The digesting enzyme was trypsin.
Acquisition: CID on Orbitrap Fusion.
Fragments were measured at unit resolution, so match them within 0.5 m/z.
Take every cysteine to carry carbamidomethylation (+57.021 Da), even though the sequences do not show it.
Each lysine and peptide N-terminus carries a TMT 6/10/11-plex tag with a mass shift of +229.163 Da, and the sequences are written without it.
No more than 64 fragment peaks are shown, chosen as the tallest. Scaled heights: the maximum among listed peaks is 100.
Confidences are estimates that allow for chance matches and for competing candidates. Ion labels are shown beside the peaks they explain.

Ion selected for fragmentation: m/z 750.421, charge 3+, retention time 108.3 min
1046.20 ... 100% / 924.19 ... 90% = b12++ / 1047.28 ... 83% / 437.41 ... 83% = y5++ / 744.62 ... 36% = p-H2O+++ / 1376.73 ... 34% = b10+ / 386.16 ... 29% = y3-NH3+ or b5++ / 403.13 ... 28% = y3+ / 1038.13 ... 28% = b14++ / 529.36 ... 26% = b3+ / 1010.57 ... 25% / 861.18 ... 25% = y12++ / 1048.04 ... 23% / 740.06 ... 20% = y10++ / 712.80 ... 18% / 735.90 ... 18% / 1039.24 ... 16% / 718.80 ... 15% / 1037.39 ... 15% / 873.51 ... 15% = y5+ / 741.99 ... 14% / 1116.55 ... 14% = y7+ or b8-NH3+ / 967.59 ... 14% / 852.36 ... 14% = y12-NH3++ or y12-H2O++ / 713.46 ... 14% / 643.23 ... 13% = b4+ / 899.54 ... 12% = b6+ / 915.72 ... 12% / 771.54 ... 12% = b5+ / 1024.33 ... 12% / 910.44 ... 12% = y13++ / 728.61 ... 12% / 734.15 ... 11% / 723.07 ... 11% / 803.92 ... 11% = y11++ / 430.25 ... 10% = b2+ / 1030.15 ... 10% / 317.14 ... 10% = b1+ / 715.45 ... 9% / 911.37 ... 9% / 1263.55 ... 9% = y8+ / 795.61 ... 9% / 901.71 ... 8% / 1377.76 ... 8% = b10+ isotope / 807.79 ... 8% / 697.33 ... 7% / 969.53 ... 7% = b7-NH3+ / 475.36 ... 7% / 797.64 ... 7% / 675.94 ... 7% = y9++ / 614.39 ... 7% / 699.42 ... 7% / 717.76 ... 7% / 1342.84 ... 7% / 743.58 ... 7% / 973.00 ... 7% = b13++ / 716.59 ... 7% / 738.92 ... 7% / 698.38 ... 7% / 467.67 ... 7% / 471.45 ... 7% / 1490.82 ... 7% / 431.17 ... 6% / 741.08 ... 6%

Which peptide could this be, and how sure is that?
SLVNQQSFQDIKPMR
Probability: 99%

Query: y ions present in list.
y3, y5, y8, y9, y10, y11, y12 and y13.

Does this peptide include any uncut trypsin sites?
Zero.

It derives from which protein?
Ras-related protein Rap-2a (RAP2A, P10114), residues 83 to 97; it is shared, with other genes numbering 2.

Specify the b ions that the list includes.
b1, b2, b3, b4, b5, b6, b10, b12, b13 and b14.